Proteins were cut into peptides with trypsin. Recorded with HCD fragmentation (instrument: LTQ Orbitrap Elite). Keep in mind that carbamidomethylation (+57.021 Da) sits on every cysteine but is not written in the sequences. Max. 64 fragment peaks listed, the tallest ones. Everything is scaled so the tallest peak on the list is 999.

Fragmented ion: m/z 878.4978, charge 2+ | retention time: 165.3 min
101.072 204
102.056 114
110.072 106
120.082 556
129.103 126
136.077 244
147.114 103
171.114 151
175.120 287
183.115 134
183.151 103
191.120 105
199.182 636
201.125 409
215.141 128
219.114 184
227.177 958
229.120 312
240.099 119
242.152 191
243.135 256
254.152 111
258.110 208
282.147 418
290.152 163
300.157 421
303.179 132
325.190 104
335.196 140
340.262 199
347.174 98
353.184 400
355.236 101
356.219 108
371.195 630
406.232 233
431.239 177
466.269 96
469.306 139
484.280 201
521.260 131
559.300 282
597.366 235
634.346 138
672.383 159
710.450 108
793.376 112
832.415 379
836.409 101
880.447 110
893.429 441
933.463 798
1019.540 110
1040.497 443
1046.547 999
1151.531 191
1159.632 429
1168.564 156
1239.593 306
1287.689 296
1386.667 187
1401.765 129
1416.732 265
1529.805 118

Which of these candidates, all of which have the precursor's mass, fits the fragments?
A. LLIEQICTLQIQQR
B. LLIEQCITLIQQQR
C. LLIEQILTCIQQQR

The answer is C. Tally of matched b and y ions: 14 for A, 13 for B and 16 for C.

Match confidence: 0.99
Peak annotations: 175.120 (y1), 303.179 (y2), 431.239 (y3), 559.300 (y4), 672.383 (y5), 832.415 (y6), 933.463 (y7), 1046.547 (y8), 1159.632 (y9), 1287.689 (y10), 1416.732 (y11), 227.177 (b2), 340.262 (b3), 469.306 (b4), 597.366 (b5), 710.450 (b6), 199.182 (a2), 215.141 (internal LT), 240.099 (internal EQ-H2O), 242.152 (internal QI), 243.135 (internal IE), 258.110 (internal EQ), 353.184 (internal IEQ-H2O), 355.236 (internal QIL), 356.219 (internal LIE), 371.195 (internal IEQ), 484.280 (internal LIEQ), 101.072 (Q immonium), 102.056 (E immonium)